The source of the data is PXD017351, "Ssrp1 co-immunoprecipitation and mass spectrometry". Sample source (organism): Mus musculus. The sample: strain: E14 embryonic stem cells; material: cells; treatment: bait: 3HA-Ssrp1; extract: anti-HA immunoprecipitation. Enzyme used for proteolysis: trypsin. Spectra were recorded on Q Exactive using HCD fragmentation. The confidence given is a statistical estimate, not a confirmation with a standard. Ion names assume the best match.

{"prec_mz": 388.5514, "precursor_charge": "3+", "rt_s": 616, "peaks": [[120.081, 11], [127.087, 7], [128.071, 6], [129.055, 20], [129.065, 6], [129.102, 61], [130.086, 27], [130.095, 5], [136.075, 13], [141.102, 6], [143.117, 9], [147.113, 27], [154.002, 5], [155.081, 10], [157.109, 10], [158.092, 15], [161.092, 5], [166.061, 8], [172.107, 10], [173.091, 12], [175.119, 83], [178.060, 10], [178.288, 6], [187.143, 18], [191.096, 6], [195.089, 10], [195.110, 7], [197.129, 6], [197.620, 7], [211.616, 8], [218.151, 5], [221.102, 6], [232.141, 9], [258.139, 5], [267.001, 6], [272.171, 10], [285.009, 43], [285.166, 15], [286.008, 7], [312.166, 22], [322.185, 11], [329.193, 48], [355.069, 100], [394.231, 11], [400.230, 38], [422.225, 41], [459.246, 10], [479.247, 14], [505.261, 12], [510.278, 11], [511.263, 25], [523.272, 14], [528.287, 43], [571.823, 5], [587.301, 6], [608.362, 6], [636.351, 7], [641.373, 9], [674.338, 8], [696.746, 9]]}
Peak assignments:
y1+ 175.119
y2+ 232.141
y3+ 329.193
y4+ 400.230
y5+ 528.287
y6+ 641.373
b2+ 285.166
b3+ 422.225
b3++ 211.616
b4+ 523.272
b5+ 636.351
y1-H2O+ 157.109
y1-NH3+ 158.092
y3-NH3+ 312.166
y5-NH3+ 511.263
b4-H2O+ 505.261
a3+ 394.231
a5+ 608.362
internal PG-CO 127.087
internal PG 155.081
Candidate sequences:
- RQHTLQAPGR (99%)
Theoretical neutral mass: 1162.6319 Da; Mass error: +0.4 ppm; Source protein: Heat shock 70 kDa protein 14 (Hspa14, Q99M31); Position in protein: 426-435; Organism: Mus musculus; Stretches of unproven order: R1-Q2